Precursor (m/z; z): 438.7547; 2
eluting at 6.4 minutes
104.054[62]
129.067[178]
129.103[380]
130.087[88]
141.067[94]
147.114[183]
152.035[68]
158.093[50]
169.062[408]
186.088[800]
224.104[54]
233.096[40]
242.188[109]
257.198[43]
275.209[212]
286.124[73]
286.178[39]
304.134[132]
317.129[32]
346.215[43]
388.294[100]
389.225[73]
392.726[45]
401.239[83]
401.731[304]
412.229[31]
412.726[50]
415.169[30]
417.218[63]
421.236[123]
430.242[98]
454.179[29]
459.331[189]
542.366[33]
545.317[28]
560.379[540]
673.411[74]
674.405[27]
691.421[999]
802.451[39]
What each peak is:
m/z 691.42: y6
m/z 186.09: b2
m/z 560.38: y5
m/z 169.06: b2-17
m/z 129.10: y1-18
m/z 401.73: y7-17(2+)
m/z 275.21: y2
m/z 459.33: y4
m/z 147.11: y1
m/z 304.13: int MTA
m/z 242.19: int LK
m/z 388.29: y3
m/z 430.24: p-17(2+)
m/z 130.09: y1-17
m/z 401.24: y7-18(2+)
m/z 673.41: y6-18
m/z 286.12: int MTA-18
m/z 417.22: int MTAL
m/z 104.05: immonium M
m/z 158.09: a2
m/z 346.22: y6(2+)
m/z 257.20: y2-18
m/z 233.10: int MT
m/z 286.18: int TAL
m/z 802.45: y7-17
m/z 542.37: y5-18
m/z 317.13: b3
Best hit: GQMTALKK (confidence 99%)
Modified residues: none
Calculated mass: 875.4899 Da
Mass error: +5.7 ppm
Source protein: Acyl-CoA dehydrogenase (C3Y92_01775, A0A4P6HGH3)
Observed mass: 875.495 Da
Order not shown by the fragments: G1-Q2

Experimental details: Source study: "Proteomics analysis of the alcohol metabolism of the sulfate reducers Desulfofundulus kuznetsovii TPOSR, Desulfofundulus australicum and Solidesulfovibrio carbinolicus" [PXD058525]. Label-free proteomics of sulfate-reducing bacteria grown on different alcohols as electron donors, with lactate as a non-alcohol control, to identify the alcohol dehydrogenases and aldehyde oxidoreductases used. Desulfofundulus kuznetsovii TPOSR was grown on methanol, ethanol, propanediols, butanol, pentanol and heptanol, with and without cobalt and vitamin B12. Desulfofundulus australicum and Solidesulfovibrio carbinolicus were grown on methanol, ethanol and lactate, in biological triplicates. The sample: material: cells; genotype: wild type; treatment: electron donor: ethanol; dose: 20 mM; medium: sulfate basal medium with cobalt and vitamin B12; time: mid-exponential phase. The digest was prepared with trypsin. Fragmentation: HCD; instrument: Orbitrap Exploris 480.